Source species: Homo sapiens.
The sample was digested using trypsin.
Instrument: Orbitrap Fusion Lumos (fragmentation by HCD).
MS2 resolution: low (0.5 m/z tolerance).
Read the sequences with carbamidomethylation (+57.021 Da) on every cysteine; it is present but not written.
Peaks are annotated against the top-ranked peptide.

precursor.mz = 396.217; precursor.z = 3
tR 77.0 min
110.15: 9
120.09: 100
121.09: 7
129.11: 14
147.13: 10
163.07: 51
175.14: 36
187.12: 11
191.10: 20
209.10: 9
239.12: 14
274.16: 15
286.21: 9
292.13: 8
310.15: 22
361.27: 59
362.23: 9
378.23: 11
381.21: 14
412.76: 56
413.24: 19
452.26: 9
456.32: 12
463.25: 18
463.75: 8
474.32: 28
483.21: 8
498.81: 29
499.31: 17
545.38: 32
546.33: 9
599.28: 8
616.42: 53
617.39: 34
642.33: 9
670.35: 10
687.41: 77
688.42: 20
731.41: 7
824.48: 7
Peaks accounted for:
110.15,immonium H
120.09,immonium F
163.07,a1+
175.14,y1+
191.10,b1+
274.16,y2+
286.21,b5++
361.27,y3+
362.23,y3+ 13C
412.76,y8++
456.32,y4-H2O+
463.25,y9++
474.32,y4+
498.81,y10++
545.38,y5+
546.33,y5+ 13C
616.42,y6+
642.33,b6+
687.41,y7+
688.42,y7+ 13C
824.48,y8+
Best hit: [+43.0058]-FATHAAALSVR - good
PTMs: carbamylation on the N-terminus | Formula: C52H83N17O15 | Theoretical neutral mass: 1185.6255 Da | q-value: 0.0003 | Source protein: Splicing factor, proline- and glutamine-rich (SFPQ, P23246) | Residues: 366-376 | Organism: Homo sapiens | Order not shown by the fragments: none